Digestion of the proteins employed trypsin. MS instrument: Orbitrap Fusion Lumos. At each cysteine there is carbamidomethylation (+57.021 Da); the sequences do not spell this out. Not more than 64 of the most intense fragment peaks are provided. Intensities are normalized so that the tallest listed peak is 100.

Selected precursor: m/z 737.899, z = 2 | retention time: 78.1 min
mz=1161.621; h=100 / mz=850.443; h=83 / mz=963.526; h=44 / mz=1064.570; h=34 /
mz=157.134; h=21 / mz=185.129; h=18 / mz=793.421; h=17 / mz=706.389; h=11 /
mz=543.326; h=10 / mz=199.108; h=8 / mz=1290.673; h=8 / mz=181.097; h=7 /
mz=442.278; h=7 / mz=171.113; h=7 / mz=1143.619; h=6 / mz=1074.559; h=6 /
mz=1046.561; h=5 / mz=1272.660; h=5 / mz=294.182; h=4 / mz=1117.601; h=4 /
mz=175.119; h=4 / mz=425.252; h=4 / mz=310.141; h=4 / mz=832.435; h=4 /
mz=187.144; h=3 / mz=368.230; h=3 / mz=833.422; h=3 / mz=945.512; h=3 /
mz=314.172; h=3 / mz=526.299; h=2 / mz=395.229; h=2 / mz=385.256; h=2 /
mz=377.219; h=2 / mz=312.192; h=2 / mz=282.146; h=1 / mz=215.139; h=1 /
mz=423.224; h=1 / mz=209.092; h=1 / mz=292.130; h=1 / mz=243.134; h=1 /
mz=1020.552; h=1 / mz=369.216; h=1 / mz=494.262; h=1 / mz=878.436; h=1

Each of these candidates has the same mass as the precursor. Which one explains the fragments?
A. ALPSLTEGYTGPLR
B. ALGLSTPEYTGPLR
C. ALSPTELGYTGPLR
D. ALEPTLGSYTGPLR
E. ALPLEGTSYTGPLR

The answer is ALEPTLGSYTGPLR, option D. b and y ion matches: 8 for A, 7 for B, 8 for C, 13 for D and 8 for E.

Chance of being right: 99%
Labelled peaks: y1 at 175.119, y3 at 385.256, y4 at 442.278, y5 at 543.326, y6 at 706.389, y7 at 793.421, y8 at 850.443, y9 at 963.526, y10 at 1064.570, y11 at 1161.621, y12 at 1290.673, b2 at 185.129, b3 at 314.172, y3-NH3 at 368.230, y4-NH3 at 425.252, y5-NH3 at 526.299, y8-H2O at 832.435, y8-NH3 at 833.422, y9-H2O at 945.512, y10-H2O at 1046.561, y11-H2O at 1143.619, y12-H2O at 1272.660, b5-H2O at 494.262, a2 at 157.134, int(LG) at 171.113, int(PT-H2O) at 181.097, int(TL-CO) at 187.144, int(PT) at 199.108, int(TL) at 215.139, int(LE) at 243.134, int(PTL-H2O) at 294.182, int(PTL) at 312.192, int(PTLG) at 369.216